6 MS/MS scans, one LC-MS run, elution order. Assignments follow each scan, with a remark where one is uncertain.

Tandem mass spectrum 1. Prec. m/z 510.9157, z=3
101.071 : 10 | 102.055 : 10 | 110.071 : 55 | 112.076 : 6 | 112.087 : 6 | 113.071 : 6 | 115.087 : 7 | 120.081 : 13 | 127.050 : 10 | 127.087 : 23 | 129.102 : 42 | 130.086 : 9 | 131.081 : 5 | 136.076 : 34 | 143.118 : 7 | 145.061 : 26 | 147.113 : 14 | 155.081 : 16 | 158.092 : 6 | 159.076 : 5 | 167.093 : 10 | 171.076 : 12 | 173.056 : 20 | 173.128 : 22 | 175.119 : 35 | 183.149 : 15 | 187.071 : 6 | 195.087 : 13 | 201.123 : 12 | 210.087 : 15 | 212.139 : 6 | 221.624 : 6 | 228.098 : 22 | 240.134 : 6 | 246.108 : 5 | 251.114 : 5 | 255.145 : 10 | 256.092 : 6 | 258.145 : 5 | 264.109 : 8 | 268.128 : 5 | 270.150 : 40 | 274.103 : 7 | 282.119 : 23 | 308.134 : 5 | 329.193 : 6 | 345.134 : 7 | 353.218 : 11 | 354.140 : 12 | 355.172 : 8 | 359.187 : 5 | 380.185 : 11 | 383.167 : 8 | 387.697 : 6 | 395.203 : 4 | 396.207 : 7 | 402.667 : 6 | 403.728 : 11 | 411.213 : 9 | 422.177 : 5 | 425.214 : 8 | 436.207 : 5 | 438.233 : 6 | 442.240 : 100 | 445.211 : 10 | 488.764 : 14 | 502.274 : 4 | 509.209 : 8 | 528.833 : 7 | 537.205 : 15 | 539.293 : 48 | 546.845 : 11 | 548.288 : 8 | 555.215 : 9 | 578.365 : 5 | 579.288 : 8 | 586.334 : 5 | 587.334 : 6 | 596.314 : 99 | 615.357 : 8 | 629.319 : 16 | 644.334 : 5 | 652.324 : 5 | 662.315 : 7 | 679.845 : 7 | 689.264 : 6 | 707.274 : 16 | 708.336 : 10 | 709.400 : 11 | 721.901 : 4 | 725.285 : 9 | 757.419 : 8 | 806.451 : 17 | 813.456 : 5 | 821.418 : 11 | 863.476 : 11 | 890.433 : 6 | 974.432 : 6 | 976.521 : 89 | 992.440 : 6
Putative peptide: DGTSGHP[+15.9949]GPIGPP[+15.9949]GPR
Match confidence: 90%
Other candidates: n/a
Theoretical neutral mass: 1529.7223 Da
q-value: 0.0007
From protein: Collagen alpha-1(III) chain (COL3A1, P02461)
Annotated peaks:
mz,ion
175.119,y1
329.193,y3
442.240,y4
221.624,y4 2+
539.293,y5
270.150,y5 2+
596.314,y6
709.400,y7
806.451,y8
403.728,y8 2+
863.476,y9
976.521,y10
488.764,y10 2+
629.319,y13 2+
679.845,y14 2+
173.056,b2
274.103,b3
555.215,b6
725.285,b8
992.440,b11
158.092,y1-NH3
255.145,y2-NH3
425.214,y4-NH3
579.288,y6-NH3
256.092,b3-H2O
537.205,b6-H2O
707.274,b8-H2O
354.140,b8-H2O 2+
402.667,b9-H2O 2+
974.432,b11-H2O
145.061,a2
246.108,a3
127.087,internal GP-CO
131.081,internal GT-CO
155.081,internal GP
159.076,internal GT
167.093,internal GH-CO
171.076,internal P[+15.9949]G
195.087,internal GH
251.114,internal HP[+15.9949]
264.109,internal SGH-H2O
268.128,internal P[+15.9949]GP
282.119,internal SGH
308.134,internal GHP[+15.9949]
383.167,internal TSGH
438.233,internal P[+15.9949]GPIG
110.071,imm. H
112.087,imm. R-NH3

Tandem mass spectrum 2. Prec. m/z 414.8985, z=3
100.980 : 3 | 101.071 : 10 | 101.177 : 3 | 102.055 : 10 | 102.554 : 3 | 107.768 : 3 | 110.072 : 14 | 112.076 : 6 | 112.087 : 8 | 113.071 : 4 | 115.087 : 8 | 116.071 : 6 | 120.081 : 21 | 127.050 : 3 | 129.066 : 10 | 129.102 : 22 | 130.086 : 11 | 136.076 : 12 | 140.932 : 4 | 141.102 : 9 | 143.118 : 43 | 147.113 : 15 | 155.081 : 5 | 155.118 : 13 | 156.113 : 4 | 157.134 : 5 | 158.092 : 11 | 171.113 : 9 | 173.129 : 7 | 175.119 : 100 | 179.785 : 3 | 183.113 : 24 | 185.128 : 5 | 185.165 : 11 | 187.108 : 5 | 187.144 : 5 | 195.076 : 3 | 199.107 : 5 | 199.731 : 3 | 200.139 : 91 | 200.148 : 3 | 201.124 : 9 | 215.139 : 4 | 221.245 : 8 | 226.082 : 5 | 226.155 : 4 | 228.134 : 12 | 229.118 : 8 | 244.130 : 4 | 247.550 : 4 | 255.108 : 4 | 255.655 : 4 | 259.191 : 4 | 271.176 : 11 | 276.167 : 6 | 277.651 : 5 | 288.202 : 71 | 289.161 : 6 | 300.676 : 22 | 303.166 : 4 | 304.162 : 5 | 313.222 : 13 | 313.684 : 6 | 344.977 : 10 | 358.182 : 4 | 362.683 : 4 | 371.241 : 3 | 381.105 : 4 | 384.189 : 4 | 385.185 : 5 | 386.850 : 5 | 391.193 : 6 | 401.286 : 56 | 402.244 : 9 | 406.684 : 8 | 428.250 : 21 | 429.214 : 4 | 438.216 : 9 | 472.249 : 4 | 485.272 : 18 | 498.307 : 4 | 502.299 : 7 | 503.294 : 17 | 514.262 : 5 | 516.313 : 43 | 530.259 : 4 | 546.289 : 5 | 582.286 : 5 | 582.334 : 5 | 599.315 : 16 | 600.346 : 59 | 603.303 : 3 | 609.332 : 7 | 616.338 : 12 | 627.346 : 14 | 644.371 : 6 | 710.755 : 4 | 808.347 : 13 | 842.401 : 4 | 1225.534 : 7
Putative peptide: GK[+14.0157]LDGNQDLIR
Match confidence: 90%
Other candidates: n/a
Theoretical neutral mass: 1241.6728 Da
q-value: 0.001
From protein: Isocitrate dehydrogenase [NADP], mitochondrial (IDH2, P48735)
Annotated peaks:
mz,ion
175.119,y1
288.202,y2
401.286,y3
516.313,y4
644.371,y5
200.139,b2
313.222,b3
428.250,b4
485.272,b5
599.315,b6
842.401,b8
158.092,y1-NH3
271.176,y2-NH3
498.307,y4-H2O
627.346,y5-NH3
313.684,y5-H2O 2+
183.113,b2-NH3
582.286,b6-NH3
201.124,internal LD-CO
229.118,internal LD
101.071,imm. Q
112.087,imm. R-NH3

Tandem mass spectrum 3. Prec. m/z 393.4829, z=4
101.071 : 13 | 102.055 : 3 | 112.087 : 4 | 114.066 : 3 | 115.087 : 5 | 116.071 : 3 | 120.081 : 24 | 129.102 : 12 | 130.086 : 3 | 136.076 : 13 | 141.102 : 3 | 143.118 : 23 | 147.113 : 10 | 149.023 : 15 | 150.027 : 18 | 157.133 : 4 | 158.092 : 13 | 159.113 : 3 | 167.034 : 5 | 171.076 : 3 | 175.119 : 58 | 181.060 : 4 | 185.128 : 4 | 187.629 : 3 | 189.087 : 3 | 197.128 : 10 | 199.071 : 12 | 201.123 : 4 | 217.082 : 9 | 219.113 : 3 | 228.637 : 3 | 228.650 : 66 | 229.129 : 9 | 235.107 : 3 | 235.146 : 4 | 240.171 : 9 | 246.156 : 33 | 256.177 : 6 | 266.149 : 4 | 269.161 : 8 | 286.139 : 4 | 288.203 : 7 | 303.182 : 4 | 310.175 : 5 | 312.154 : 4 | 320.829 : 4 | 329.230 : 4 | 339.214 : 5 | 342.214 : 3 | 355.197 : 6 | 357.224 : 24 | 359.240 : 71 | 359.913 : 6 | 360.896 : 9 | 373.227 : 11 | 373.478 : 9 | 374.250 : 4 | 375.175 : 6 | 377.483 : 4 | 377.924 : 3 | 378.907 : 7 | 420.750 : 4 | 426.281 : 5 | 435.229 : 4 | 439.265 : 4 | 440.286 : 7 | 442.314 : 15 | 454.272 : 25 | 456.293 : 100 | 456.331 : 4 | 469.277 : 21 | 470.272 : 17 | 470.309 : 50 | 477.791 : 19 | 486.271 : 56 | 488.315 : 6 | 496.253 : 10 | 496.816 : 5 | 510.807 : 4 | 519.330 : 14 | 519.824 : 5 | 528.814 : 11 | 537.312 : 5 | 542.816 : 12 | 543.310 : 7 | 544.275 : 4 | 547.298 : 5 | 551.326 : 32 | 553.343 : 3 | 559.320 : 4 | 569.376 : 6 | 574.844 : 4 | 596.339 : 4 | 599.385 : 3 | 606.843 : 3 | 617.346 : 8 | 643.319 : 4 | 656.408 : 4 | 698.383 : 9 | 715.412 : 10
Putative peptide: RVTIM[+15.9949]PK[+14.0157]DIQLAR
Match confidence: 85%
Other candidates: n/a
Theoretical neutral mass: 1569.9025 Da
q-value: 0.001
Annotated peaks:
mz,ion
175.119,y1
246.156,y2
359.240,y3
715.412,y6
477.791,y8 2+
256.177,b2
357.224,b3
470.309,b4
617.346,b5
486.271,b8 2+
542.816,b9 2+
606.843,b10 2+
158.092,y1-NH3
229.129,y2-NH3
342.214,y3-NH3
470.272,y4-NH3
698.383,y6-NH3
420.750,y7-NH3 2+
469.277,y8-NH3 2+
120.081,b2-NH3 2+
339.214,b3-H2O
553.343,b5-CH4SO
329.230,a3
442.314,a4
377.483,prec-CH4SO 4+
157.133,internal LA-CO
185.128,internal LA
201.123,internal VT
240.171,internal PK[+14.0157]
355.197,internal PK[+14.0157]D
596.339,internal PK[+14.0157]DIQ
101.071,imm. Q
112.087,imm. R-NH3

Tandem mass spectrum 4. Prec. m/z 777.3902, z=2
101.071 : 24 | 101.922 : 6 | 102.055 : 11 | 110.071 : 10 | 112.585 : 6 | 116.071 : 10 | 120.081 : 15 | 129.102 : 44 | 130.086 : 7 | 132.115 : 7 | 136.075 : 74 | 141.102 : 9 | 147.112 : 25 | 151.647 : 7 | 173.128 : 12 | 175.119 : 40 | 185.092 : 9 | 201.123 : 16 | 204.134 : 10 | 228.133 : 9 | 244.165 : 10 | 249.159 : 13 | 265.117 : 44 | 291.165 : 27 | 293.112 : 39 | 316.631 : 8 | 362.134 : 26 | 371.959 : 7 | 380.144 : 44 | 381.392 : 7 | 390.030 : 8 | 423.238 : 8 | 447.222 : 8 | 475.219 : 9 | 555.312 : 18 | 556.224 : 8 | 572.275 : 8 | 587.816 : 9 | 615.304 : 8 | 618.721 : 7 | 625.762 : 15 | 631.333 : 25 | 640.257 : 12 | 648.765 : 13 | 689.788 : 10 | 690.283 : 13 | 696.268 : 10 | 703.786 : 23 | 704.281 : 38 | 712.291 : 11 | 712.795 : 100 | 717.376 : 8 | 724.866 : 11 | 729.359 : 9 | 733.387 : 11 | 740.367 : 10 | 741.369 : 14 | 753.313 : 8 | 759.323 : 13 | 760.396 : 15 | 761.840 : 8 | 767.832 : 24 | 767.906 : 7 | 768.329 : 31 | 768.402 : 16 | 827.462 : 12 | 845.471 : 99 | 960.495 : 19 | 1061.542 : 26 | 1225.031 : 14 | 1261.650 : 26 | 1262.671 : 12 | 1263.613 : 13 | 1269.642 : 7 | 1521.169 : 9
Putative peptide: YESLTDPSK[+14.0157]LDSGK
Match confidence: 70%
Other candidates: YESLTDPSKLD[+14.0157]SGK [10%]
Annotated peaks (top candidate):
mz,ion
147.112,y1
204.134,y2
291.165,y3
845.471,y8
423.238,y8 2+
960.495,y9
1061.542,y10
587.816,y11 2+
1261.650,y12
631.333,y12 2+
293.112,b2
380.144,b3
1263.613,b11
129.102,y1-H2O
130.086,y1-NH3
827.462,y8-H2O
362.134,b3-H2O
475.219,b4-H2O
265.117,a2
555.312,internal PSK[+14.0157]LD
102.055,imm. E
136.075,imm. Y

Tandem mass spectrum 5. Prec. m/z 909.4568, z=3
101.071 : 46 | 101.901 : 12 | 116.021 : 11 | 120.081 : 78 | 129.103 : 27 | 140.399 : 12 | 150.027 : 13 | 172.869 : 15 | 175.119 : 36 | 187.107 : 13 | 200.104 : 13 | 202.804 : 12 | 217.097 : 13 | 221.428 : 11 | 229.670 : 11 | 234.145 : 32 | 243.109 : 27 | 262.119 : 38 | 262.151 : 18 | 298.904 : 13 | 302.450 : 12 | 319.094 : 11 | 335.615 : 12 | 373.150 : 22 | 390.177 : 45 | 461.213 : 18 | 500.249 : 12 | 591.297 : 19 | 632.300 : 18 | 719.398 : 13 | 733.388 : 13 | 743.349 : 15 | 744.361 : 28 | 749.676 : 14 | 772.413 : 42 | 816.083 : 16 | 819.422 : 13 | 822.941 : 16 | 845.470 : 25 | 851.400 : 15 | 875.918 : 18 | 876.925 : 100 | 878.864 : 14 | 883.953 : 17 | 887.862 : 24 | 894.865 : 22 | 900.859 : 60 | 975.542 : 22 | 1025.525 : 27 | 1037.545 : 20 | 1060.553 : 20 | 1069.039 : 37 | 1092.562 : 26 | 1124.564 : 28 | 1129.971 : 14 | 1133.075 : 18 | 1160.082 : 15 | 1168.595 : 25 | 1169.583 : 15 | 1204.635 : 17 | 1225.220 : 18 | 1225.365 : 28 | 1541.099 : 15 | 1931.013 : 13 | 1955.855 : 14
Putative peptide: FNQAQSGNIQSTVM[+15.9949]LDKQKELDSK via the M+1 peak
Match confidence: 90%
Other candidates: n/a
Theoretical neutral mass: 2724.3389 Da
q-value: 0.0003
From protein: Signal transducer and activator of transcription 1-alpha/beta (STAT1, P42224)
Annotated peaks:
mz,ion
234.145,y2
591.297,y5
719.398,y6
975.542,y8
819.422,y14 2+
1025.525,y18 2+
1069.039,y19 2+
1133.075,y20 2+
1168.595,y21 2+
262.119,b2
390.177,b3
461.213,b4
129.103,y1-H2O
1124.564,y20-NH3 2+
1160.082,y21-NH3 2+
373.150,b3-NH3
101.071,imm. Q
120.081,imm. F

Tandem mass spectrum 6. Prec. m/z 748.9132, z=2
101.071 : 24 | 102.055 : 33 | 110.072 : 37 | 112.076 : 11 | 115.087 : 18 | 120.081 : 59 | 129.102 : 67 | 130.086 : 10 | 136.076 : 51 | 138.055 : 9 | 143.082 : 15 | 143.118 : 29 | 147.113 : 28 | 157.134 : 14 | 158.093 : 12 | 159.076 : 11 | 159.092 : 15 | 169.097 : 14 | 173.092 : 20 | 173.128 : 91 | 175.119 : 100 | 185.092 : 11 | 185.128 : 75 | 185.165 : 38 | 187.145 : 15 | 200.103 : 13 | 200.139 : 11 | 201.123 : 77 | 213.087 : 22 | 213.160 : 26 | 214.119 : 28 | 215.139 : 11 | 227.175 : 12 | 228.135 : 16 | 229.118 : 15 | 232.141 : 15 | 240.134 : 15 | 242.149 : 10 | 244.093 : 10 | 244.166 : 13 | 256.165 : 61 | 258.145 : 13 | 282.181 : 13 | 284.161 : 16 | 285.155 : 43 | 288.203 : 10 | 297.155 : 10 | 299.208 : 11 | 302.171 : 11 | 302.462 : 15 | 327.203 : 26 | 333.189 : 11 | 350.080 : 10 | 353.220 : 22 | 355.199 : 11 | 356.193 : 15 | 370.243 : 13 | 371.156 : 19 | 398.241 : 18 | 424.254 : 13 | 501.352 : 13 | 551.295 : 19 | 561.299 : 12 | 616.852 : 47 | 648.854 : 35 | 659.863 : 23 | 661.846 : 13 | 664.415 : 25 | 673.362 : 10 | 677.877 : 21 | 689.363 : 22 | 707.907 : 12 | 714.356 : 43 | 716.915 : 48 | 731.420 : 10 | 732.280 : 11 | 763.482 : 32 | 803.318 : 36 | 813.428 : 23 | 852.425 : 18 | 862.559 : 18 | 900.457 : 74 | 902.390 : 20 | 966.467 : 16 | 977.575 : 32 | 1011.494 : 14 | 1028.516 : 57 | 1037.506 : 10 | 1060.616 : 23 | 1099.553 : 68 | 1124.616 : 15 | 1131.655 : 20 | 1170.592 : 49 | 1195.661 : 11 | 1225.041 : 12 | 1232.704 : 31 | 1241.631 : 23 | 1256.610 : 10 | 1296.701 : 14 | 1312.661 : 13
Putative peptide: TVTAM[+15.9949]DVVYALK[+14.0157]R
Match confidence: 85%
Other candidates: n/a
Theoretical neutral mass: 1495.8069 Da
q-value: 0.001
From protein: Histone H4 (H4C1, P62805)
Annotated peaks:
mz,ion
175.119,y1
501.352,y4
664.415,y5
763.482,y6
862.559,y7
977.575,y8
1124.616,y9
1195.661,y10
1296.701,y11
648.854,y11 2+
201.123,b2
302.171,b3
158.093,y1-NH3
1060.616,y9-CH4SO
1131.655,y10-CH4SO
1232.704,y11-CH4SO
616.852,y11-CH4SO 2+
284.161,b3-H2O
355.199,b4-H2O
173.128,a2
716.915,prec-CH4SO 2+
136.076,imm. Y

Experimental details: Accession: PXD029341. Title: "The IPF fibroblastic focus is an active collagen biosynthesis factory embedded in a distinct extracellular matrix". The sample derives from Homo sapiens. Protein cleavage by trypsin. The instrument was Q Exactive HF, and the fragmentation method was HCD.